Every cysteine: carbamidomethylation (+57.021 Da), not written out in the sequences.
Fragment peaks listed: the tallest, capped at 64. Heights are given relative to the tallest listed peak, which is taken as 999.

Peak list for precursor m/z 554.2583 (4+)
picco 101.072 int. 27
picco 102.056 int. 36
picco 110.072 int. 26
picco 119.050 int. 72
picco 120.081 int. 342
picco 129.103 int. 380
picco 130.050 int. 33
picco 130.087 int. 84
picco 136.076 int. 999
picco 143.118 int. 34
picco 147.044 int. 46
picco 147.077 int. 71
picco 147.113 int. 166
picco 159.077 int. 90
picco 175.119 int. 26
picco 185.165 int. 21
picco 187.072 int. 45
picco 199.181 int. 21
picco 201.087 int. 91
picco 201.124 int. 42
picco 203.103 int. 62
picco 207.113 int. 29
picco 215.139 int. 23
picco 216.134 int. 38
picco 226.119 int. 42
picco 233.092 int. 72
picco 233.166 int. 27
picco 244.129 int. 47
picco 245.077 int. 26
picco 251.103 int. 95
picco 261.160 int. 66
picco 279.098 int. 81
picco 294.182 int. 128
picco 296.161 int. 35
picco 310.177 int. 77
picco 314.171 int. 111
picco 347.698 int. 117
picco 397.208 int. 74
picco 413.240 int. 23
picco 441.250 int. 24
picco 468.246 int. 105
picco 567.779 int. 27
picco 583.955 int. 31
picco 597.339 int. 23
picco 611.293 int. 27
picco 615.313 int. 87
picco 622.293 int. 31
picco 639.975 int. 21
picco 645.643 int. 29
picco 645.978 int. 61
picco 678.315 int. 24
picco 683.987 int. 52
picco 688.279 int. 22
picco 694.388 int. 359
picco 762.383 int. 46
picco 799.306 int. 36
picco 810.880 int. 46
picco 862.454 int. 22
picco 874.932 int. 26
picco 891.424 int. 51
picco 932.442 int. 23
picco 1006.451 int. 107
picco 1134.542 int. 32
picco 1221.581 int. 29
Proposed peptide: YDADKDGDLSKDEFFASYK (high, 90%)
Molecular formula: C99H140N22O36
Calculated monoisotopic mass: 2212.9801 Da
Explained intensity: 64%
Bonds covered: 13 of 18
From protein: Reticulocalbin-2-like (LOC116288785, A0A6P8HFX3)
Protein positions: 265-283
Observed mass: 2213.004 Da
Labelled peaks:
picco 101.072 int. 27 [unknown]
picco 102.056 int. 36 [Imm-E]
picco 110.072 int. 26 [unknown]
picco 119.050 int. 72 [unknown]
picco 120.081 int. 342 [Imm-F]
picco 129.103 int. 380 [y_1-H2O]
picco 130.050 int. 33 [unknown]
picco 130.087 int. 84 [y_1-NH3]
picco 136.076 int. 999 [Imm-Y]
picco 143.118 int. 34 [unknown]
picco 147.044 int. 46 [unknown]
picco 147.077 int. 71 [y_2-NH3++]
picco 147.113 int. 166 [y_1]
picco 159.077 int. 90 [internal-AS]
picco 175.119 int. 26 [unknown]
picco 185.165 int. 21 [unknown]
picco 187.072 int. 45 [internal-DA]
picco 199.181 int. 21 [unknown]
picco 201.087 int. 91 [unknown]
picco 201.124 int. 42 [internal-LS]
picco 203.103 int. 62 [unknown]
picco 207.113 int. 29 [unknown]
picco 215.139 int. 23 [unknown]
picco 216.134 int. 38 [internal-SK]
picco 226.119 int. 42 [unknown]
picco 233.092 int. 72 [unknown]
picco 233.166 int. 27 [unknown]
picco 244.129 int. 47 [internal-DK]
picco 245.077 int. 26 [internal-DE]
picco 251.103 int. 95 [a_2]
picco 261.160 int. 66 [unknown]
picco 279.098 int. 81 [b_2]
picco 294.182 int. 128 [unknown]
picco 296.161 int. 35 [unknown]
picco 310.177 int. 77 [y_2]
picco 314.171 int. 111 [unknown]
picco 347.698 int. 117 [unknown]
picco 397.208 int. 74 [y_3]
picco 413.240 int. 23 [unknown]
picco 441.250 int. 24 [unknown]
picco 468.246 int. 105 [y_4]
picco 567.779 int. 27 [y_9++]
picco 583.955 int. 31 [y_15+++]
picco 597.339 int. 23 [unknown]
picco 611.293 int. 27 [y_10++]
picco 615.313 int. 87 [y_5]
picco 622.293 int. 31 [y_16+++]
picco 639.975 int. 21 [unknown]
picco 645.643 int. 29 [unknown]
picco 645.978 int. 61 [y_17+++]
picco 678.315 int. 24 [unknown]
picco 683.987 int. 52 [unknown]
picco 688.279 int. 22 [unknown]
picco 694.388 int. 359 [unknown]
picco 762.383 int. 46 [y_6]
picco 799.306 int. 36 [unknown]
picco 810.880 int. 46 [unknown]
picco 862.454 int. 22 [unknown]
picco 874.932 int. 26 [unknown]
picco 891.424 int. 51 [y_7]
picco 932.442 int. 23 [unknown]
picco 1006.451 int. 107 [y_8]
picco 1134.542 int. 32 [y_9]
picco 1221.581 int. 29 [y_10]

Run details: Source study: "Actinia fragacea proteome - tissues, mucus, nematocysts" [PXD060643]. Derived from Actinia fragacea. Conditions of this sample: extract: SDT buffer protein extract, trypsin digest. The proteins underwent trypsin digestion. Fragmentation: HCD; instrument: Q Exactive HF.